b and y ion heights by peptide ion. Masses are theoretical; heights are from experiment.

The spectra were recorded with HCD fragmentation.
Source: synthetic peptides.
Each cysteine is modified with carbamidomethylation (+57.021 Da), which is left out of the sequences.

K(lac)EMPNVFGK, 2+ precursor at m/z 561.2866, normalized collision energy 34
921.450:27 (y(8))
918.439:2 (b(7))
792.407:74 (y(7))
771.371:8 (b(6))
672.302:8 (b(5))
661.367:100 (y(6))
564.314:10 (y(5))
461.206:39 (b(3))
450.271:17 (y(4))
396.707:2 (y(7)++)
351.203:69 (y(3))
331.187:2 (y(6)++)
330.166:76 (b(2))
204.134:42 (y(2))
147.113:28 (y(1))

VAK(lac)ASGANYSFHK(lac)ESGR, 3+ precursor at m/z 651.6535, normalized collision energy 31
1582.724:2 (y(14))
1511.687:5 (y(13))
1424.655:2 (y(12))
1367.634:1 (y(11))
1305.622:1 (b(12))
1296.597:8 (y(10))
1182.554:7 (y(9))
1021.495:6 (b(10))
1019.490:41 (y(8))
934.463:4 (b(9))
932.458:19 (y(7))
927.442:17 (y(16)++)
891.924:19 (y(15)++)
861.410:9 (b(15)++)
791.866:100 (y(14)++)
785.390:31 (y(6))
771.400:2 (b(8))
756.347:91 (y(13)++)
753.373:1 (b(13)++)
712.831:34 (y(12)++)
684.321:12 (y(11)++)
657.357:1 (b(7))
653.315:1 (b(12)++)
648.802:14 (y(10)++)
648.331:35 (y(5))
591.781:11 (y(9)++)
586.320:1 (b(6))
584.785:1 (b(11)++)
529.298:1 (b(5))
511.251:1 (b(10)++)
510.249:4 (y(8)++)
467.735:1 (b(9)++)
466.733:7 (y(7)++)
448.215:26 (y(4))
442.266:4 (b(4))
393.199:14 (y(6)++)
386.203:1 (b(8)++)
371.229:78 (b(3))
329.182:1 (b(7)++)
319.172:27 (y(3))
232.140:8 (y(2))
186.118:1 (b(3)++)
175.119:15 (y(1))
171.113:32 (b(2))

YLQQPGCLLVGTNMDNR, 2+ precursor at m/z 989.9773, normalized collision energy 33
1574.741:5 (y(14))
1446.683:100 (y(13))
1349.630:12 (y(12))
1292.609:7 (y(11))
1132.578:9 (y(10))
1019.494:18 (y(9))
906.410:25 (y(8))
807.341:44 (y(7))
750.320:6 (y(6))
649.272:4 (y(5))
533.272:6 (b(4))
405.213:16 (b(3))
404.189:4 (y(3))
289.162:33 (y(2))
277.155:15 (b(2))
175.119:20 (y(1))

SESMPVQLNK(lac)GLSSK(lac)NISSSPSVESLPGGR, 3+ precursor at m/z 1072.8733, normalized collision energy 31
1860.930:2 (y(18))
1457.253:10 (y(27)++)
1391.733:1 (y(26)++)
1372.707:5 (y(14))
1356.683:2 (b(12))
1343.206:58 (y(25)++)
1259.623:46 (y(13))
1243.599:6 (b(11))
1173.101:1 (y(22)++)
1172.591:9 (y(12))
1116.079:8 (y(21)++)
1085.559:18 (y(11))
1066.531:7 (b(19)++)
998.527:59 (y(10))
901.474:18 (y(9))
887.453:5 (y(17)++)
872.418:5 (b(8))
814.442:15 (y(8))
759.334:11 (b(7))
715.373:31 (y(7))
631.276:5 (b(6))
586.331:24 (y(6))
499.767:19 (y(10)++)
499.299:9 (y(5))
435.154:6 (b(4))
386.215:100 (y(4))
304.114:35 (b(3))
289.162:8 (y(3))
232.140:2 (y(2))
217.082:14 (b(2))
175.119:24 (y(1))

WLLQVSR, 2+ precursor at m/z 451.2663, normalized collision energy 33
715.446:70 (y(6))
602.362:100 (y(5))
489.278:5 (y(4))
361.219:9 (y(3))
300.171:6 (b(2))
175.119:62 (y(1))